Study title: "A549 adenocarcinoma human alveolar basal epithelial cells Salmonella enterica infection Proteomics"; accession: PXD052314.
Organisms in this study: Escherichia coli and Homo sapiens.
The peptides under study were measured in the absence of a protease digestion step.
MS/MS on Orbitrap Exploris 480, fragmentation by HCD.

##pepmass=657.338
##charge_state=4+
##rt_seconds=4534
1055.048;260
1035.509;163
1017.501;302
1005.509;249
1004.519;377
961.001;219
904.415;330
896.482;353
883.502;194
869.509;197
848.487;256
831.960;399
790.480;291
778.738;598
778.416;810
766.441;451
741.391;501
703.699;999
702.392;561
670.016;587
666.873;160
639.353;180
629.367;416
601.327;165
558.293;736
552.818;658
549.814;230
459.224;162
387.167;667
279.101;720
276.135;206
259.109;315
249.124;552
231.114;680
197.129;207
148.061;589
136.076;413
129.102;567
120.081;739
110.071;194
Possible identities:
  EFQLTSEEMKAIDGLNRNVRYL (90%)
Mods: none; Intensity explained: 52%
Matched peaks: Imm-F (120.08), Imm-Y (136.08), a(2) (249.12), b(2)-H2O (259.11), FQ internal (276.14), b(3)-H2O (387.17), y(9)++ (552.82), y(10)-H2O++ (601.33), y(11)++ (666.87), y(17)+++ (670.02), y(12)++ (702.39), y(18)+++ (703.70), y(19)+++ (741.39), y(13)++ (766.44), y(14)++ (831.96), y(15)++ (896.48), y(16)++ (961.00), y(17)++ (1004.52), y(18)++ (1055.05)